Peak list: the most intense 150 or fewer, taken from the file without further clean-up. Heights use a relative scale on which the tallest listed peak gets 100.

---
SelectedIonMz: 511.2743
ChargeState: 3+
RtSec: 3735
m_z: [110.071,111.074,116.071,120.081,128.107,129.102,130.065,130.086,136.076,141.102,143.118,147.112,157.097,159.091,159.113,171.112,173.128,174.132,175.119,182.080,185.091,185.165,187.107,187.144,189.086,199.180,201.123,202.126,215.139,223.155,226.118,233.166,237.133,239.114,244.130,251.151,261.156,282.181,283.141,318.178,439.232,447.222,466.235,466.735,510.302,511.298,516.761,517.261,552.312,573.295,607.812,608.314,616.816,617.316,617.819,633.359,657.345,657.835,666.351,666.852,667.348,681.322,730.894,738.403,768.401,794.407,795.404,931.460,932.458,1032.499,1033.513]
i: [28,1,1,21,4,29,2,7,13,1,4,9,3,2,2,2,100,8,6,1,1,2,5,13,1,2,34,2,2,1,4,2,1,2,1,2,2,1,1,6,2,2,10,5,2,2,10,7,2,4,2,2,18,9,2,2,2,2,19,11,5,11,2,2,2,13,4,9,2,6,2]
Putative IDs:
1. SLVSLTHLSFEGNK (prob. 0.99)
Formula: C68H110N18O22 | Share of listed intensity explained: 87% | Backbone bonds with an ion: 11 of 13 | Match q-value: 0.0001 | Organism: Mus musculus | Neutral mass: 1530.801 Da
Ion assignments: immonium H = 110.071, immonium H isotope = 111.074, immonium F = 120.081, y1-H2O = 129.102, y1-NH3 = 130.086, y1 = 147.112, internal VS-CO = 159.113, a2 = 173.128, a2 isotope = 174.132, internal VS = 187.107, internal LT-CO = 187.144, b2 = 201.123, b2 isotope = 202.126, internal LT = 215.139, internal HL-CO = 223.155, internal TH = 239.114, y2-NH3 = 244.130, internal HL = 251.151, y2 = 261.156, b3-H2O = 282.181, y3 = 318.178, internal SLTH = 439.232, y4 = 447.222, y8++ = 466.235, y8++ isotope = 466.735, y9++ = 516.761, y9++ isotope = 517.261, y10++ = 573.295, y11-H2O++ = 607.812, y11-H2O++ isotope = 608.314, y11++ = 616.816, y11++ isotope = 617.316, y11++ 2nd isotope = 617.819, y12-H2O++ = 657.345, y12-NH3++ = 657.835, y12++ = 666.351, y12++ isotope = 666.852, y12++ 2nd isotope = 667.348, y6 = 681.322, b7 = 738.403, y7 = 794.407, y7 isotope = 795.404, y8 = 931.460, y8 isotope = 932.458, y9 = 1032.499

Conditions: The biological material was derived from Mus musculus. The protein sample was treated with trypsin for digestion. Acquired on Q Exactive with HCD.